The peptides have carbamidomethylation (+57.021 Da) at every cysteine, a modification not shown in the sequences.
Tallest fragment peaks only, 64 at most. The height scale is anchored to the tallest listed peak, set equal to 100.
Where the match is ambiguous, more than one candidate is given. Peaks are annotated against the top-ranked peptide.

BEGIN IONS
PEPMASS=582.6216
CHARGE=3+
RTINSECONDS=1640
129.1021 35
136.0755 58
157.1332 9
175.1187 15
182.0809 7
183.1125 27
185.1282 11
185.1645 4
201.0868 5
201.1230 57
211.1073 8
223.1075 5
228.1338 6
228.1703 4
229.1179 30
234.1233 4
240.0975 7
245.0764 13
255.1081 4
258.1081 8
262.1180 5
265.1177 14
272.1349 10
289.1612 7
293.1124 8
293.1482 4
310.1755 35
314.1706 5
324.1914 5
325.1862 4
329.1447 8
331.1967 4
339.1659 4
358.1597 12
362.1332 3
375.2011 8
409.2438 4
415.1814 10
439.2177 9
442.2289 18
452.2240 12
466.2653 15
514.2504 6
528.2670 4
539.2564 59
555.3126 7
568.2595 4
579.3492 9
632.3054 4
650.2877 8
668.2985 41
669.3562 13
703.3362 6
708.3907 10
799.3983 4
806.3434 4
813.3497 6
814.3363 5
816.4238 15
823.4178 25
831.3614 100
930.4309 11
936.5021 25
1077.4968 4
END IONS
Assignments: 175.12 [y1 +R], 289.16 [y2 +N], 452.22 [y3 +Y], 539.26 [y4 +S], 668.30 [y5 +E], 831.36 [y6 +Y], 930.43 [y7 +V], 1077.50 [y8 +F], 185.13 [b2 +LA], 314.17 [b3 +E], 442.23 [b4 +Q], 555.31 [b5 +I], 669.36 [b6 +N], 816.42 [b7 +F], 272.13 [y2-NH3], 650.29 [y5-H2O], 813.35 [y6-H2O], 814.34 [y6-NH3], 799.40 [b7-NH3], 157.13 [a2], 201.09 [int. AE], 228.13 [int. IN], 234.12 [int. NF-CO], 240.10 [int. EQ-H2O], 258.11 [int. EQ], 262.12 [int. NF], 265.12 [int. YE-CO], 293.11 [int. YE], 329.14 [int. AEQ], 375.20 [int. INF], 136.08 [imm(Y)]
Sequence: LAEQINFVYESYNR
Confidence: 0.99
Not ruled out: none in contention
Mods: none | Molecular formula: C79H116N20O25 | Theoretical neutral mass: 1744.8420 Da | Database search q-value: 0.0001 | Protein match: Methyl-accepting chemotaxis sensory transducer (Cthe_3156, A3DK72) | Residues: 168-181 | Protein's organism: Acetivibrio thermocellus | Measured neutral mass: 1744.843 Da | Residues the ladder does not order: L1-A2

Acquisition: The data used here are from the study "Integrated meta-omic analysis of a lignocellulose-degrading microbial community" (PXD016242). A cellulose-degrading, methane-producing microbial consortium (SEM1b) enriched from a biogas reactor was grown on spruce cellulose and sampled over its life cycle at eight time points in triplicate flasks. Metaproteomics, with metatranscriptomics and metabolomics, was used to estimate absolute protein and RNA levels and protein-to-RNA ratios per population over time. Experimental condition: organism: SEM1b microbial consortium (Ruminiclostridium thermocellum, Coprothermobacter proteolyticus, Methanothermobacter thermautotrophicus and others); material: cells from culture; medium: spruce cellulose medium; time: 18 h. Digestion enzyme: trypsin. Note that the data were acquired on Q Exactive with HCD fragmentation.